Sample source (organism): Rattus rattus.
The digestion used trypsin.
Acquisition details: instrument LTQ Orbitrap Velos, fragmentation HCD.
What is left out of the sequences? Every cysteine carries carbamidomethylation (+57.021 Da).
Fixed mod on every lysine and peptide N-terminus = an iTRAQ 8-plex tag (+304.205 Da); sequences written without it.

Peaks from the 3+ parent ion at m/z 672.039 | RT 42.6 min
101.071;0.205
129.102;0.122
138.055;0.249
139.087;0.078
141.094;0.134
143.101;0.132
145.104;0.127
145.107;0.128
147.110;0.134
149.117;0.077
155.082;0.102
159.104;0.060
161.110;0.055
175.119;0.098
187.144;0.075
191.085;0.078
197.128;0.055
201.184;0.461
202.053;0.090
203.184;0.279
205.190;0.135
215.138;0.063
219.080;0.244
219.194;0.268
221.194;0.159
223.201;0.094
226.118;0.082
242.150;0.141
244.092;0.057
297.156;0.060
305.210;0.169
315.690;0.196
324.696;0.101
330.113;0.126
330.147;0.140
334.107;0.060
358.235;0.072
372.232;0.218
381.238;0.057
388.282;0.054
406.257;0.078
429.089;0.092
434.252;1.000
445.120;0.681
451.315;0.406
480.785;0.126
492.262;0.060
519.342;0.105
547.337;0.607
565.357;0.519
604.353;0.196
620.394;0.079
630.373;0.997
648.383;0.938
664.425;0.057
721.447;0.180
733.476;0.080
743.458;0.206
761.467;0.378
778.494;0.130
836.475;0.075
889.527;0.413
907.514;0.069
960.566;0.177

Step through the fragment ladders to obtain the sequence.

The precursor has m/z 672.039 and charge 3+, which gives a neutral mass of 2013.095 Da.

The y-ion series, read from the C-terminus, with a start of 19.018 (water plus a proton):
y1 451.315: +432.297 = K(+304.21)
y2 565.357: +114.042 = N
y3 664.425: +99.068 = V
y4 721.447: +57.022 = G
y5 836.475: +115.028 = D
y6 907.514: +71.039 = A
MH+ - last y ion: 1106.59 = residues not identified by this step

The b-ion series, read from the N-terminus, with a start of 1.007 (one proton):
b1 434.252: +433.245 = E with the terminal +304.21
b2 547.337: +113.085 = L/I
b3 648.383: +101.046 = T
b4 761.467: +113.084 = L/I
b5 889.527: +128.060 = Q
b6 960.566: +71.039 = A

The complement of y 907.514 lies 147.03 from b 960.566: M(+15.99)

matched_peptide = ELTLQAM[Oxidation]ADGVNK; calculated_mass = 2013.103 Da. The steps do not tell L from I, so the letters chosen there are not shown by the ladders.

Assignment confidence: 0.99
Explained peaks: 434.252: b1; 630.373: b3-H2O; 648.383: b3; 547.337: b2; 565.357: y2; 889.527: b5; 451.315: y1; 761.467: b4; 219.080: int(AM[Oxidation]); 743.458: b4-H2O; 101.071: immonium Q; 721.447: y4; 960.566: b6; 305.210: whole tag; 242.150: int(LQ); 519.342: a2; 733.476: a4; 620.394: a3; 191.085: int(AM[Oxidation]-CO); 406.257: a1; 836.475: y5; 187.144: int(LT-CO); 907.514: y6; 215.138: int(LT); 334.107: int(M[Oxidation]AD); 664.425: y3; 244.092: int(ADG); 197.128: int(LT-H2O)